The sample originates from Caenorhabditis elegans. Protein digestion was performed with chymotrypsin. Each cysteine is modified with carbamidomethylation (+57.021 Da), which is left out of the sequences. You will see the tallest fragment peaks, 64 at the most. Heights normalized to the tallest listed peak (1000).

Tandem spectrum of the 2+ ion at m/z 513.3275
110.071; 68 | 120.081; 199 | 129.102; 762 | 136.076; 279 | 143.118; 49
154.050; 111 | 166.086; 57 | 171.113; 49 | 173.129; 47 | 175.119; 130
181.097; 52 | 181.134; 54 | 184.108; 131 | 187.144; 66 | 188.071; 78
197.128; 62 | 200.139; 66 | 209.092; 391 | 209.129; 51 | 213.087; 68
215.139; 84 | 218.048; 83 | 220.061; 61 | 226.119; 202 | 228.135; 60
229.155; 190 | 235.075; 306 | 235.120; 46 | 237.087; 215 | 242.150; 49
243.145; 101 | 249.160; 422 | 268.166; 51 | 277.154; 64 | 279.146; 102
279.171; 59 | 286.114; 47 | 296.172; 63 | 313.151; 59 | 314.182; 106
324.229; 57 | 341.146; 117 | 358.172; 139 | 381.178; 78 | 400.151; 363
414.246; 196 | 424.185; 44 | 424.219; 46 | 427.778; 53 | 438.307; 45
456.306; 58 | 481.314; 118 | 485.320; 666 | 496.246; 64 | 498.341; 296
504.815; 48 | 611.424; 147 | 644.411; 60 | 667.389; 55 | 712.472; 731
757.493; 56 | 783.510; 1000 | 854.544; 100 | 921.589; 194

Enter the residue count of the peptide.
It has 9 residues.

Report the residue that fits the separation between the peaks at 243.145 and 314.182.
Difference 71.037, in line with alanine (A) (residue mass 71.037).

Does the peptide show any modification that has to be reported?
No.

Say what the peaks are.
175.119 y1
226.119 b2-17
243.145 b2
296.172 b3-18
314.182 b3
324.229 int(LPL)
456.306 y8^2+
481.314 y4-17
498.341 y4
504.815 prec-17^2+
611.424 y5
712.472 y6
783.510 y7

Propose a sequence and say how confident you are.
NKATLPLLR
Confidence: almost certain
Next best: none found

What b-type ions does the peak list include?
b2 and b3.

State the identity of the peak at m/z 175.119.
The signal at m/z 175.119 corresponds to y1, namely the last residue (R), charge 1+.

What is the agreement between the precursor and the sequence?
Using the theoretical m/z of 513.3269, one obtains an error of +1.1 ppm.